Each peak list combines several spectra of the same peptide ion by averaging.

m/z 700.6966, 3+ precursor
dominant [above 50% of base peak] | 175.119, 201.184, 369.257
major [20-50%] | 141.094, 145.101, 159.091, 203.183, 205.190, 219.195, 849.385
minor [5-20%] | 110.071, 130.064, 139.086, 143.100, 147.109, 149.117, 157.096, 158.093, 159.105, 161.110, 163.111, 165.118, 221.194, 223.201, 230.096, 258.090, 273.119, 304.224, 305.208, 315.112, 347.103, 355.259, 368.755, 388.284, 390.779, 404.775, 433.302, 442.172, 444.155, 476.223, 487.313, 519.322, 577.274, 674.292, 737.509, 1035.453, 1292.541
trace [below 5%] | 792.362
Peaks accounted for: y1 at 175.12, b1 2+ at 369.26, immonium W at 159.09, y7 at 849.39, y11 at 1292.54, b2 2+ at 404.78, y9 at 1035.45, whole tag at 305.21, b1 at 737.51, int. PC(+57.02) at 258.09, int. PC(+57.02)GE at 444.16, y3-NH3 2+ at 230.10, y1-NH3 at 158.09, y3 at 476.22, y4 at 577.27, y2-NH3 at 273.12, int. PC(+57.02)G at 315.11, int. C(+57.02)GE at 347.10, y5-NH3 at 674.29, y6 at 792.36
Peptide: (+304.21)-K(+304.21)APC(+57.02)GEGTNTWDR
Est. probability: 99%
Chemical formula: C75[13C]14H142N26[15N]2O28S | Theoretical neutral mass: 2099.0679 Da | Intensity explained: 46% | Backbone bonds with an ion: 8 of 12

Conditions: Sample source (organism): Arabidopsis thaliana. Fragmentation method: HCD.